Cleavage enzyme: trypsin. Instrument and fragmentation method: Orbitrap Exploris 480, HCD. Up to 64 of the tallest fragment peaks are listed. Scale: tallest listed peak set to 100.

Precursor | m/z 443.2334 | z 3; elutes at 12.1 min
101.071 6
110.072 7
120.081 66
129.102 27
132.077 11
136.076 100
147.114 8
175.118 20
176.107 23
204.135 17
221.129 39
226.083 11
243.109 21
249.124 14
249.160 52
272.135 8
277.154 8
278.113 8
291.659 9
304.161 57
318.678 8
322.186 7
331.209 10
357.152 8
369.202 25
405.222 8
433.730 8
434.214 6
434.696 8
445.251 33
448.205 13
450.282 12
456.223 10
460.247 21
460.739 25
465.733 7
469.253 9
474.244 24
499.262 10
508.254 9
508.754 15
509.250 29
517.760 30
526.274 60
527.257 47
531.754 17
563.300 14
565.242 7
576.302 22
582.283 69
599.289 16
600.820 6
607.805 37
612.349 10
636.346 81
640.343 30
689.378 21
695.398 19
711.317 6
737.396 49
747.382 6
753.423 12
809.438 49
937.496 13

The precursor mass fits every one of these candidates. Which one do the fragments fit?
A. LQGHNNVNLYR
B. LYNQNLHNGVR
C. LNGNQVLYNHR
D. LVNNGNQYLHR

Answer: B, LYNQNLHNGVR.

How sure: 0.99
Marked peaks:
101.07  imm(Q)
110.07  imm(H)
136.08  imm(Y)
175.12  y1
249.16  a2
277.15  b2
291.66  y5++
331.21  y3
357.15  internal NQN
405.22  y7++
445.25  y4
460.74  y8-NH3++
469.25  y8++
517.76  y9-NH3++
526.27  y9++
599.29  y10-NH3++
607.81  y10++
695.40  y6
809.44  y7
937.50  y8
Likely co-fragmented peptide: RDPSAIIKEDGK (3+, m/z 443.58): y1 147.11, y2 204.14, b2 272.14, y4 448.21, b4 456.22, b5 527.26, y5 576.30, b6 640.34, y6 689.38, b7 753.42